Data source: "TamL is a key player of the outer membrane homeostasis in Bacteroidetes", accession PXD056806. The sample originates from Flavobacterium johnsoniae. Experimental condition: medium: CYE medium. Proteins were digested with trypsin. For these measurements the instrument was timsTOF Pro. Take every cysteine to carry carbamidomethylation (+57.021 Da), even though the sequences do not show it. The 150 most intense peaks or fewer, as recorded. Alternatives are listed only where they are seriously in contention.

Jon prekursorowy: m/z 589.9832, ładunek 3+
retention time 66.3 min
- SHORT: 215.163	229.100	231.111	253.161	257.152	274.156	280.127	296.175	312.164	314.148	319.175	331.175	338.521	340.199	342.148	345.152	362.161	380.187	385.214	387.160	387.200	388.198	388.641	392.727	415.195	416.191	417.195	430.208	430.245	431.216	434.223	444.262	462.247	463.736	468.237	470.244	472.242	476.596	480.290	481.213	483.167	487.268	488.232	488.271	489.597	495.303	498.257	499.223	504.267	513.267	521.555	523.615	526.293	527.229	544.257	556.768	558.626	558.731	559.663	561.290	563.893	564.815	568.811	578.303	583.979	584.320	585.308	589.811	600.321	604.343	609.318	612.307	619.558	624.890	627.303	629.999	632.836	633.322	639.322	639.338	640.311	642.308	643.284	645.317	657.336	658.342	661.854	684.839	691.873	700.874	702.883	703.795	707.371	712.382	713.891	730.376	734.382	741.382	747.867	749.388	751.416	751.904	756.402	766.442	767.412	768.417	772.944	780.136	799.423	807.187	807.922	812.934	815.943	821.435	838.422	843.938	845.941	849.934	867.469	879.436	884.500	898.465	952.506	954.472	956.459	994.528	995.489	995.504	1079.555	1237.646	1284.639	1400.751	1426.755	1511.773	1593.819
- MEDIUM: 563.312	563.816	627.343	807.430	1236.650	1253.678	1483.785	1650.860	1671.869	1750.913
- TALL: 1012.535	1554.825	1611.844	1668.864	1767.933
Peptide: VGGAT(-18.01)FQIPMQIRPDR
P(correct): 85%
Mass error: +1.6 ppm
Explained intensity: 72%
Backbone bonds with an ion: 11 of 15
Protein: Small ribosomal subunit protein uS7 (rpsG, A5FMY4)
Position in protein: 82-97
Organism: Flavobacterium johnsoniae
Neutral mass: 1766.928 Da
Order not fixed by the main ion series: P9-M10, Q11-R13, P14-D15
Matched peaks:
229.10 internal PM
231.11 internal T(-18.01)F
387.20 y3
392.73 y6^2
430.21 internal AT(-18.01)FQ
431.22 internal AT(-18.01)FQ+i
470.24 internal QIPM
495.30 internal QIRP
498.26 y8-17^2
563.31 y9^2
563.82 y9^2+i
583.98 precursor-18^3
627.34 y10^2
691.87 y11-18^2
700.87 y11^2
756.40 b8
767.41 y6-17
994.53 y8-18
995.50 y8-17
1012.54 y8
1236.65 y10-17
1237.65 y10-17+i
1253.68 y10
1400.75 y11
1483.79 y12
1554.83 y13
1593.82 b15
1611.84 y14
1650.86 y15-18
1668.86 y15
1767.93 precursor